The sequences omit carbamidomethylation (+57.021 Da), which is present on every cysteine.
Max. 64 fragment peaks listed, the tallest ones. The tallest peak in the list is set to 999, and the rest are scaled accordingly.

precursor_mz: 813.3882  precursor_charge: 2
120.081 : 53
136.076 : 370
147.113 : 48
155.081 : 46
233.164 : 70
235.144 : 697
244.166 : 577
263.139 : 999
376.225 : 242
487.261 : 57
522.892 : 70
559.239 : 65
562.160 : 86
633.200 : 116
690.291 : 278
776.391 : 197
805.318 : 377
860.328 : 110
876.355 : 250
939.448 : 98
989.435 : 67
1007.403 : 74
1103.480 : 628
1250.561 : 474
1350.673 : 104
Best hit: VYLFGGLAN(deam)ESDDPK (confident)
PTMs: deamidation on N9; Formula: C73H108N16O26; Bonds covered: 9 of 14
Marked peaks:
mz,ion
120.081,immonium F
136.076,immonium Y
147.113,y(1)
235.144,a(2)
244.166,y(2)
263.139,b(2)
376.225,b(3)
690.291,y(6)
805.318,y(7)
876.355,y(8)
989.435,y(9)
1103.480,y(11)
1250.561,y(12)

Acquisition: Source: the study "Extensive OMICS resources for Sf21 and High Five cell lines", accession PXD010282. Organisms in this study: Spodoptera frugiperda and Trichoplusia ni. Sample details: strain: High Five; material: cells; extract: tryptic peptides, high pH reversed-phase prefractionated; method: MaxQuant Andromeda peak list, HCD FTMS. Digest: trypsin. Multiply charged fragments may be listed at their singly charged m/z, since the data were charge-deconvoluted.